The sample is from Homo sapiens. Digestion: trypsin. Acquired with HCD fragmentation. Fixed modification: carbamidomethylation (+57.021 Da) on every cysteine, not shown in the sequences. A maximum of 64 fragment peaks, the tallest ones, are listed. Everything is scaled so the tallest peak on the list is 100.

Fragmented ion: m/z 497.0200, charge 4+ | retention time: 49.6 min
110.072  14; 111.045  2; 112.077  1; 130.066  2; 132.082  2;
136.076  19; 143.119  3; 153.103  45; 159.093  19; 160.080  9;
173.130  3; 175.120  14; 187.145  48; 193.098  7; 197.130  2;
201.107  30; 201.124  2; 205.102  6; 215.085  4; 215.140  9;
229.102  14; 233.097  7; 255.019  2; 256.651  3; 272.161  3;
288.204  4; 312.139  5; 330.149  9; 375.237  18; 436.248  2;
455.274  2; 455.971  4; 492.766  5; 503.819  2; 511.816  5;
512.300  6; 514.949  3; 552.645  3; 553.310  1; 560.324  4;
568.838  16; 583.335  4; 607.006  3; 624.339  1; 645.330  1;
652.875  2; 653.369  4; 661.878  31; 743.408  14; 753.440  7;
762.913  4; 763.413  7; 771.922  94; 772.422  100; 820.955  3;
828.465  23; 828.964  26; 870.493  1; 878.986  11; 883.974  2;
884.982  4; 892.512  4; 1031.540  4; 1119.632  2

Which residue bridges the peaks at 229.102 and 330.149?
A gap of 101.047 fits threonine (T), residue mass 101.048.

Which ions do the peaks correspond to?
110.072 (immonium H), 136.076 (immonium Y), 159.093 (immonium W), 173.130 (internal SI-CO), 175.120 (y1), 187.145 (internal TL-CO), 197.130 (internal TL-H2O), 201.107 (a2), 201.124 (internal SI), 205.102 (internal MT-CO), 215.085 (internal MT-H2O), 215.140 (internal TL), 229.102 (b2), 233.097 (internal MT), 256.651 (y4++), 272.161 (internal TLG), 288.204 (y2), 312.139 (b3-H2O), 330.149 (b3), 375.237 (y3), 455.274 (y8++), 492.766 (precursor-NH3++++), 511.816 (y9++), 512.300 (y4), 514.949 (y13+++), 552.645 (y14+++), 560.324 (y10-NH3++), 568.838 (y10++), 583.335 (y5), 645.330 (b11++), 652.875 (y11-H2O++), 653.369 (y11-NH3++), 661.878 (y11++), 743.408 (y12++), 753.440 (y7), 762.913 (y13-H2O++), 763.413 (y13-NH3++), 771.922 (y13++), 772.422 (y13++ isotope), 828.465 (y14++), 828.964 (y14++ isotope), 878.986 (y15++), 892.512 (y8-NH3)

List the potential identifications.
* PMTLGYWNIRGLAHSIR | 99%

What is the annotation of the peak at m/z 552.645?
That's y14+++ at m/z 552.645, in other words the last 14 residues (LGYWNIRGLAHSIR), charge 3+.

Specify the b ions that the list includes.
b2, b3 and b11.

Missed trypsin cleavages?
It contains 1, located after R10.